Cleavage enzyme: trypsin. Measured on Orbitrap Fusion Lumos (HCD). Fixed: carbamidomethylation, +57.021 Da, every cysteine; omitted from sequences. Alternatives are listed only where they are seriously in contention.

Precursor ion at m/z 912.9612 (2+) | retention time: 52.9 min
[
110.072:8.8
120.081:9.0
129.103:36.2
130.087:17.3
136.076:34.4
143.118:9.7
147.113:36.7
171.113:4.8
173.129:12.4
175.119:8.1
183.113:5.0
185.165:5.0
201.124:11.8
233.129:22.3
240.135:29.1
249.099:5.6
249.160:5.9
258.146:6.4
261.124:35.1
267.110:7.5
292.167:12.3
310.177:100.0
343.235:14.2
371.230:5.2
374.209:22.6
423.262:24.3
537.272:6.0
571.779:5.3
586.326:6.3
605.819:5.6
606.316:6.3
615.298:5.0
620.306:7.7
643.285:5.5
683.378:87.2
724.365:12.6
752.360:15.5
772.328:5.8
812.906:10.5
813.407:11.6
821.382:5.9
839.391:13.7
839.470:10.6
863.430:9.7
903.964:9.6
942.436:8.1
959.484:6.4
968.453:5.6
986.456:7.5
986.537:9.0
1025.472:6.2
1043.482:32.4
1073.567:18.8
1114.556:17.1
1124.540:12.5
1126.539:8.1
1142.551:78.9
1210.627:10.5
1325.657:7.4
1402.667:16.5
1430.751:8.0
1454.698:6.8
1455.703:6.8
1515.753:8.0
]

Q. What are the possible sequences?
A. VTGIEDHSFGVPYIYK, very high

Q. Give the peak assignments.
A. 147.113 -> y1 | 310.177 -> y2 | 423.262 -> y3 | 586.326 -> y4 | 683.378 -> y5 | 839.470 -> y7 | 986.537 -> y8 | 1073.567 -> y9 | 1210.627 -> y10 | 605.819 -> y10^2 | 1325.657 -> y11 | 1454.698 -> y12 | 812.906 -> y14^2 | 863.430 -> y15^2 | 201.124 -> b2 | 258.146 -> b3 | 371.230 -> b4 | 615.298 -> b6 | 752.360 -> b7 | 839.391 -> b8 | 986.456 -> b9 | 1043.482 -> b10 | 1142.551 -> b11 | 571.779 -> b11^2 | 620.306 -> b12^2 | 1402.667 -> b13 | 1515.753 -> b14 | 129.103 -> y1-H2O | 130.087 -> y1-NH3 | 292.167 -> y2-H2O | 183.113 -> b2-H2O | 240.135 -> b3-H2O | 821.382 -> b8-H2O | 968.453 -> b9-H2O | 1025.472 -> b10-H2O | 1124.540 -> b11-H2O | 173.129 -> a2 | 343.235 -> a4 | 724.365 -> a7 | 1114.556 -> a11 | 903.964 -> precursor-H2O^2 | 143.118 -> int(GI-CO) | 171.113 -> int(GI) | 233.129 -> int(PY-CO) | 261.124 -> int(PY) | 374.209 -> int(PYI) | 537.272 -> int(PYIY) | 110.072 -> immonium H | 120.081 -> immonium F | 136.076 -> immonium Y | 606.316 -> y10^2 M+1 | 813.407 -> y14^2 M+1 | 1455.703 -> y12 M+1